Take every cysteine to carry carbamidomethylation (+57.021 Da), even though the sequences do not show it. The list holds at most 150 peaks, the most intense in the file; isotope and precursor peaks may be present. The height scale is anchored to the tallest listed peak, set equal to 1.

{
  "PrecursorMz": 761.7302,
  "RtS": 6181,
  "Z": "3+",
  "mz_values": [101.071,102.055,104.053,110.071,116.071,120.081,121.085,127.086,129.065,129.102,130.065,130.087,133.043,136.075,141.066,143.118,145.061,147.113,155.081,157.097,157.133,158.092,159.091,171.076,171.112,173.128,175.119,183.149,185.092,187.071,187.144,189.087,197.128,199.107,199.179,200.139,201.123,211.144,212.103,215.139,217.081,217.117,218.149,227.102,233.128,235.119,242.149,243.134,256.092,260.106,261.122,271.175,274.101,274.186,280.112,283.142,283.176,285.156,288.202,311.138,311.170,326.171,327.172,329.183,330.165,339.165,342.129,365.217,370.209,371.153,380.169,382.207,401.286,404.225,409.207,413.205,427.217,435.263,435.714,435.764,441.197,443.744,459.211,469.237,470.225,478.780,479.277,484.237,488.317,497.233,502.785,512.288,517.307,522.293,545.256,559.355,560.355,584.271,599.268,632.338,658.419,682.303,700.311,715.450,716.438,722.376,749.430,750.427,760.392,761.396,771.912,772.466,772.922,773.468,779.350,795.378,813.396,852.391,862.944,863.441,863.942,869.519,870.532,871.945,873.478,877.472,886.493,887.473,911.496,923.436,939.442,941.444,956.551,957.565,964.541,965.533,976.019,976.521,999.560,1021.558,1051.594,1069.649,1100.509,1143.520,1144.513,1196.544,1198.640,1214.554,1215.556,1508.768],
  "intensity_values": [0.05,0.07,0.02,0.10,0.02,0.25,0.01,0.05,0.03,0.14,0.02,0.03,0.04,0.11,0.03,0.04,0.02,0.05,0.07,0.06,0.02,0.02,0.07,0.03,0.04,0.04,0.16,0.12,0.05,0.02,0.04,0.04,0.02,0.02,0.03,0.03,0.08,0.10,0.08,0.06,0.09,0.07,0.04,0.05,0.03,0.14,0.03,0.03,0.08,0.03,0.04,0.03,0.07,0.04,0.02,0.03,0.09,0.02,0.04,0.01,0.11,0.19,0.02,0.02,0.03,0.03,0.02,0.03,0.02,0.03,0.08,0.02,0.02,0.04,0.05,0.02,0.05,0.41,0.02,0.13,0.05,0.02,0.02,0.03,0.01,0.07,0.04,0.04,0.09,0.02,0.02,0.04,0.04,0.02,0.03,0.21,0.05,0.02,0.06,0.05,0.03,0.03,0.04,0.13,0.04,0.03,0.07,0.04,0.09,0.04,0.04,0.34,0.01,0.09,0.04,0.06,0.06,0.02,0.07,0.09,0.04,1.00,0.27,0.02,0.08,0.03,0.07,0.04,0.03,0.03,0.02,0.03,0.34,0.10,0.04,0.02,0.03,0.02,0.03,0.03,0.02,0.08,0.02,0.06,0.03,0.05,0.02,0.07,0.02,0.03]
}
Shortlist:
#1 ASDPLDTLGSEGALSPGGVASLLR - confident, 99%
Chemical formula: C97H163N27O36; Precursor error: -2.9 ppm; Explained intensity: 62%; Termini: one end was not made by the enzyme
Explained peaks: int(GA-CO) 101.071, imm E 102.055, int(PG-CO) 127.086, int(GA) 129.065, int(GV-CO) 129.102, b2-H2O 141.066, int(LG-CO) 143.118, int(GS) 145.061, int(PG) 155.081, int(GV) 157.097, y1-NH3 158.092, int(LG) 171.112, int(LS-CO) 173.128, y1 175.119, int(PL-CO) 183.149, int(SP) 185.092, int(EG) 187.071, int(TL-CO) 187.144, int(DT-CO) 189.087, int(TL-H2O) 197.128, int(LS) 201.123, int(PL) 211.144, int(PGG) 212.103, int(TL) 215.139, int(DT) 217.081, int(GAL) 242.149, b3-H2O 256.092, y2-NH3 271.175, b3 274.101, int(GGVA) 285.156, y2 288.202, int(PGGV) 311.170, int(DPL) 326.171, int(DPL)+i 327.172, int(GALS) 329.183, int(LDT) 330.165, b4 371.153, int(PGGVA) 382.207, y3 401.286, int(SDPL) 413.205, int(PLDT) 427.217, y9^2 435.263, y9^2+i 435.764, int(DPLD) 441.197, int(PGGVAS) 469.237, y10^2 478.780, y10^2+i 479.277, b5 484.237, y4 488.317, y5 559.355, y5+i 560.355, b6 599.268, y6 658.419, b7-H2O 682.303, b7 700.311, y7 715.450, y8 772.466, y8+i 773.468, b8-H2O 795.378, b8 813.396, y9 869.519, b10-H2O 939.442, y10 956.551, y11 1069.649, b12 1143.520, b12+i 1144.513, b13-H2O 1196.544, b13 1214.554, b13+i 1215.556

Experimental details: Species in the dataset: Mycobacterium tuberculosis and Homo sapiens. Recorded for this sample: extract: FASP tryptic digest. Proteolysis: trypsin. Instrument and fragmentation method: Q Exactive, HCD.